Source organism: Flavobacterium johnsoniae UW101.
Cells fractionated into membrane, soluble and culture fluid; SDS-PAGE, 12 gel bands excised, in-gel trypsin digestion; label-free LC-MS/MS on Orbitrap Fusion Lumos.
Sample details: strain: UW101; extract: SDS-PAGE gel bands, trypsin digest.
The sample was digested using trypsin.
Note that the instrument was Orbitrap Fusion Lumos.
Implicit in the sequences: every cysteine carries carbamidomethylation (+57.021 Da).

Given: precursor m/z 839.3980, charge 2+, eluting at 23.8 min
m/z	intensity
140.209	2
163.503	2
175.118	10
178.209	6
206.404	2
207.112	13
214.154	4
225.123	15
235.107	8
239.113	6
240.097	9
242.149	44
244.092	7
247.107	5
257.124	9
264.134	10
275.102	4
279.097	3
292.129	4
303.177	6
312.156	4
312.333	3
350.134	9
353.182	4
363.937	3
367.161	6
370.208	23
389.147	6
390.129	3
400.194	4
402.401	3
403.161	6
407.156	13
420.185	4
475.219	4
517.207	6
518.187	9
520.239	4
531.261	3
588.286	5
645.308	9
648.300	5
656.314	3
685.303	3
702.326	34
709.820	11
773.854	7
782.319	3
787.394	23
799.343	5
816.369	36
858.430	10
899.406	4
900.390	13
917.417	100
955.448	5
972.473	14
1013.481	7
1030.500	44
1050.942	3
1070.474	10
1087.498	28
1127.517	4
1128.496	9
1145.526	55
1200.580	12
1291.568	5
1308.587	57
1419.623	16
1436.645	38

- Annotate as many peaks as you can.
  175.118 -> y1 +R, 303.177 -> y2 +Q, 531.261 -> y4 +NN, 588.286 -> y5 +G, 645.308 -> y6 +G, 702.326 -> y7 +G, 816.369 -> y8 +N, 917.417 -> y9 +T, 1030.500 -> y10 +I, 1145.526 -> y11 +D, 1308.587 -> y12 +Y, 1436.645 -> y13 +Q, 242.149 -> b2 +IQ, 370.208 -> b3 +Q, 648.300 -> b5 +YD, 400.194 -> y3-NH3, 685.303 -> y7-NH3, 799.343 -> y8-NH3, 899.406 -> y9-H2O, 900.390 -> y9-NH3, 1013.481 -> y10-NH3, 1127.517 -> y11-H2O, 1128.496 -> y11-NH3, 1291.568 -> y12-NH3, 1419.623 -> y13-NH3, 709.820 -> y13-H2O^2+, 773.854 -> y14-H2O^2+, 225.123 -> b2-NH3, 353.182 -> b3-NH3, 214.154 -> a2, 257.124 -> int. QQ, 264.134 -> int. QY-CO, 279.097 -> int. YD, 292.129 -> int. QY, 407.156 -> int. QYD, 420.185 -> int. QQY, 520.239 -> int. QYDI

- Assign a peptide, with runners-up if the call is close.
  IQQYDITNGGGNNQR - 0.99